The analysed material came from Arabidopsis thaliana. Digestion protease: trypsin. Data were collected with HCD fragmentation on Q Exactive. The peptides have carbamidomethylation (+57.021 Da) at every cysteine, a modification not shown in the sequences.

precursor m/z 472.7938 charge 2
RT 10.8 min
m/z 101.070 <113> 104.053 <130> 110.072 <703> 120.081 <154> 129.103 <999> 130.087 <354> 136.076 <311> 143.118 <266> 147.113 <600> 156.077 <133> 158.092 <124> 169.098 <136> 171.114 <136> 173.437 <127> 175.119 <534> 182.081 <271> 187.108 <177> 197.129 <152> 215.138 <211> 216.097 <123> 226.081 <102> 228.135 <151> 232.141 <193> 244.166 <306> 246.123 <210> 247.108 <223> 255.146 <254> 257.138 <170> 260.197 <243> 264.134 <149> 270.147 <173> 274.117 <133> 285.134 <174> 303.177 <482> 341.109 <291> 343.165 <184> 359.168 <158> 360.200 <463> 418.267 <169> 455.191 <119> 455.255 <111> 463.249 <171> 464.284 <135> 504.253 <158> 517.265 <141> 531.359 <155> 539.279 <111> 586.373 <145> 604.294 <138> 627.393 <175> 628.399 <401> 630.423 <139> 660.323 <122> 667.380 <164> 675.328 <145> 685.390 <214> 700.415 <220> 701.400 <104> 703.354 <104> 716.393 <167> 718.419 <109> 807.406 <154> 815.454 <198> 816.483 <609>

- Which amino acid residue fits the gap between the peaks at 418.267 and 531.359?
  They sit 113.092 apart, and that matches leucine or isoleucine (L/I) (residue mass 113.084).

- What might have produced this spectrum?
  KGEVLGTIK
Confidence: high

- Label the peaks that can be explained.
  129.103	y1-18
130.087	y1-17
147.113	y1
169.098	b2-17
260.197	y2
418.267	y4
464.284	precursor-17(2+)
531.359	y5
630.423	y6
667.380	b7-18
685.390	b7
816.483	y8

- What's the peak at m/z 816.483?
  For m/z 816.483, the assignment is y8: the last 8 residues (GEVLGTIK), charge 1+.